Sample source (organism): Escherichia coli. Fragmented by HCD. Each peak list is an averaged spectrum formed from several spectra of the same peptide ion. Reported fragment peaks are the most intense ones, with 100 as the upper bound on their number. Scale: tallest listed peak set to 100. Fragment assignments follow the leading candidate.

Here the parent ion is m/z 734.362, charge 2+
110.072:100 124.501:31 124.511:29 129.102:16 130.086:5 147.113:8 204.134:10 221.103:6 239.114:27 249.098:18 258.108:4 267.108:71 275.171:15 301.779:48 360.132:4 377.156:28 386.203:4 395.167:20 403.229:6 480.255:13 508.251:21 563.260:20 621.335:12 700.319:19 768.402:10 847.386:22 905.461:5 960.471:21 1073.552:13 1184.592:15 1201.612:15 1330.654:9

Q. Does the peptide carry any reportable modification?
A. Yes (carbamidomethylation on C8).

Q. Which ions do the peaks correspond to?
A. 147.113: y1; 204.134: y2; 275.171: y3; 403.229: y4; 563.260: y5; 700.319: y6; 847.386: y7; 960.471: y8; 1073.552: y9; 1201.612: y10; 1330.654: y11; 267.108: b2; 395.167: b3; 508.251: b4; 621.335: b5; 768.402: b6; 905.461: b7; 129.102: y1-H2O; 130.086: y1-NH3; 386.203: y4-NH3; 1184.592: y10-NH3; 249.098: b2-H2O; 377.156: b3-H2O; 239.114: a2; 480.255: a4; 258.108: int EQ; 360.132: int C[Carbamidomethyl]QA; 110.072: immonium H

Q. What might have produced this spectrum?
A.
1. HEQIIFHC[Carbamidomethyl]QAGK: 99%

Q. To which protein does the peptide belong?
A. Thiosulfate sulfurtransferase YgaP (ygaP, P55734), residues 57 to 68.

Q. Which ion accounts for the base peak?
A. The ion at m/z 110.072 is immonium H, corresponding to the immonium ion of histidine.

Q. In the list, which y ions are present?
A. y1, y2, y3, y4, y5, y6, y7, y8, y9, y10 and y11.

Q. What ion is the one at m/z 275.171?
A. The annotation at m/z 275.171 is y3, which stands for the last 3 residues (AGK), charge 1+.